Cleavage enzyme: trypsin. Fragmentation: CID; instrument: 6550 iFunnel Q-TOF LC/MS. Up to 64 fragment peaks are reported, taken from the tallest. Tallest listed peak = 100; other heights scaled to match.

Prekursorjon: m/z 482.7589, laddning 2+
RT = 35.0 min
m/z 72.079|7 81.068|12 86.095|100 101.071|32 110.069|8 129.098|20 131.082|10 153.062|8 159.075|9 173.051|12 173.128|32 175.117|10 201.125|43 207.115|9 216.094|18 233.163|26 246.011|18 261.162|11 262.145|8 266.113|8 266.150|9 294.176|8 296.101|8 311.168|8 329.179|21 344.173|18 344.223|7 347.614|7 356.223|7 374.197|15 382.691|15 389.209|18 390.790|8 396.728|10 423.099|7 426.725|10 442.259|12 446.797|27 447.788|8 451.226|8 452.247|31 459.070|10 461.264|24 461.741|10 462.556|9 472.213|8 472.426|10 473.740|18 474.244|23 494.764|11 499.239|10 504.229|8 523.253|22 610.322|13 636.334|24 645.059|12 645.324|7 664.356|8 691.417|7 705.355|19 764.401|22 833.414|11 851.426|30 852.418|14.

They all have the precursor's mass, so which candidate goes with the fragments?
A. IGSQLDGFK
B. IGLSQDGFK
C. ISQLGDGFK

ISQLGDGFK, choice C. Count of matched b and y ions: 2 for A, 2 for B and 8 for C.

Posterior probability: 99%
Peak assignments:
* 86.095 = immonium L/I
* 201.125 = b(2)+
* 173.128 = a(2)+
* 101.071 = immonium Q
* 851.426 = y(8)+
* 636.334 = y(6)+
* 474.244 = p-NH3++
* 764.401 = y(7)+
* 523.253 = y(5)+
* 329.179 = b(3)+
* 442.259 = b(4)+
* 833.414 = y(8)-H2O+
* 294.176 = y(2)+
* 311.168 = b(3)-H2O+